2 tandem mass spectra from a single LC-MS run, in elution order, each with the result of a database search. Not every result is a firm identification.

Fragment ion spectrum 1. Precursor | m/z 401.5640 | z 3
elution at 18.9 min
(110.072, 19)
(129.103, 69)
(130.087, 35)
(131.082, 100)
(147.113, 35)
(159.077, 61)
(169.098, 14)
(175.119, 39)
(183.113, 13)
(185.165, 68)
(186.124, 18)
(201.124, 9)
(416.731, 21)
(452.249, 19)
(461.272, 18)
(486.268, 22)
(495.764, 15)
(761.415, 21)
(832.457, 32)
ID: VLSAADK[Carbamidomethyl]TNVK, 50% or VLSAAD[Carbamidomethyl]KTNVK, 20% or another sequence or form, 30%
Matched peaks (first sequence):
129.10,y1-H2O
130.09,y1-NH3
131.08,SA-CO internal
147.11,y1
159.08,SA internal
183.11,LS-H2O internal
185.17,a2
201.12,LS internal
416.73,y7++
452.25,y8++
461.27,y4
495.76,y9++
761.42,y6
832.46,y7

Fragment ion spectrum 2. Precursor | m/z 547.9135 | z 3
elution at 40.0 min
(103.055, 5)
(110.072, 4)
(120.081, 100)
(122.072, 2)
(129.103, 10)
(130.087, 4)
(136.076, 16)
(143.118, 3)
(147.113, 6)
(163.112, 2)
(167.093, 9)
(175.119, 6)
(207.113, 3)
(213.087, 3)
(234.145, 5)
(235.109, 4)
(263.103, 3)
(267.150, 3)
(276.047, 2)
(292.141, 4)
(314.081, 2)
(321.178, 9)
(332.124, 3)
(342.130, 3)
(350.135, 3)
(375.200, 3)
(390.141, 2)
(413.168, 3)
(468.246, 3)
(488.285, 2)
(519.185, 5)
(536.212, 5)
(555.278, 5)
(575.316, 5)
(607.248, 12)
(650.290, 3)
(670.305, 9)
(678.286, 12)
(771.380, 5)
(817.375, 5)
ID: [Carbamidomethyl]-HPDEAAFFDSFSSK, 55% or H[Carbamidomethyl]PDEAAFFDSFSSK, 20% or another sequence or form, 25%
Matched peaks (first sequence):
110.07,imm. H
120.08,imm. F
129.10,y1-H2O
130.09,y1-NH3
147.11,y1
167.09,a1
207.11,SF-CO internal
213.09,PD internal
234.15,y2
235.11,SF internal
263.10,FD internal
292.14,b2
321.18,y3
332.12,FDS-H2O internal
342.13,PDE internal
350.14,FDS internal
413.17,PDEA internal
468.25,y4
536.21,b4
555.28,y5
607.25,b5
650.29,a6
670.31,y6
678.29,b6
817.38,y7

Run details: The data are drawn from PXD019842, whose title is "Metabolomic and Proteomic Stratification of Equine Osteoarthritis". The analysed material came from Equus caballus. Synovial fluid from horses with varying osteoarthritis severity was analysed by label-free proteomics, both native and after ProteoMiner depletion. The study aims to find protein markers that stratify osteoarthritis severity. For digestion, trypsin was used. MS instrument: Q Exactive.